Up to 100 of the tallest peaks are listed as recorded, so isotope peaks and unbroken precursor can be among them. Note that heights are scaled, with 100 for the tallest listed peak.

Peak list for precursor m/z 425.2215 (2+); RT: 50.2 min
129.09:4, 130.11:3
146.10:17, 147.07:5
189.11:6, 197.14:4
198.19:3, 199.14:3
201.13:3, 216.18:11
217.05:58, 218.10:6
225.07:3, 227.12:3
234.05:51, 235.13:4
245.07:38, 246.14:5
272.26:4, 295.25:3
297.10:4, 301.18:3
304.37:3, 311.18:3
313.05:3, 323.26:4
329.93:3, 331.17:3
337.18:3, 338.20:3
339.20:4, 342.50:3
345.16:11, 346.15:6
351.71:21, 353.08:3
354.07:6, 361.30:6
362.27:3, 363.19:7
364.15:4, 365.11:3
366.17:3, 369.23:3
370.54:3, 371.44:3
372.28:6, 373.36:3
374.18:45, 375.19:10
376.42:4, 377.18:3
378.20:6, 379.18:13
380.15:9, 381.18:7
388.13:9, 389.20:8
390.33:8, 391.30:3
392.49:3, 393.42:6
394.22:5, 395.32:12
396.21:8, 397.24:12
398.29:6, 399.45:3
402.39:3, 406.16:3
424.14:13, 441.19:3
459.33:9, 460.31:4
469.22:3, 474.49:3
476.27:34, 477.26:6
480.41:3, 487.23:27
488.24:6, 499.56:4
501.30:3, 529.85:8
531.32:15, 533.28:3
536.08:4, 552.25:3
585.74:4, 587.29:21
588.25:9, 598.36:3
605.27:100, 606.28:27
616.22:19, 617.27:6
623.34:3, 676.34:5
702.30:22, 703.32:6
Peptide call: [+26.0157]-FAEIESK
Confidence: fairly confident
Modified residues: an acetaldehyde adduct on the N-terminus; Monoisotopic mass: 848.4280 Da; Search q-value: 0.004; Source protein: Elongation factor 1-alpha (Ef-1-alpha) (TCDM_04654, V5DGZ5); Taxon: Trypanosoma cruzi
Peak annotations: 234.05 [y2]; 363.19 [y3]; 476.27 [y4]; 605.27 [y5]; 676.34 [y6]; 245.07 [b2]; 374.18 [b3]; 487.23 [b4]; 616.22 [b5]; 129.09 [y1-H2O]; 216.18 [y2-H2O]; 345.16 [y3-H2O]; 587.29 [y5-H2O]; 227.12 [b2-H2O]; 469.22 [b4-H2O]; 146.10 [a1]; 217.05 [a2]; 375.19 [b3 13C]; 477.26 [y4 13C]; 488.24 [b4 13C]; 606.28 [y5 13C]; 617.27 [b5 13C]

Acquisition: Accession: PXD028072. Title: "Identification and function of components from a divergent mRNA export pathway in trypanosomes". The sample was sourced from Trypanosoma cruzi Dm28c. Sample details: strain: Dm28c; treatment: pull-down bait TcSub2. Peptides were produced with trypsin as the protease. Instrument | LTQ Orbitrap XL ETD. Low-resolution MS/MS; allow 0.5 m/z on fragment masses.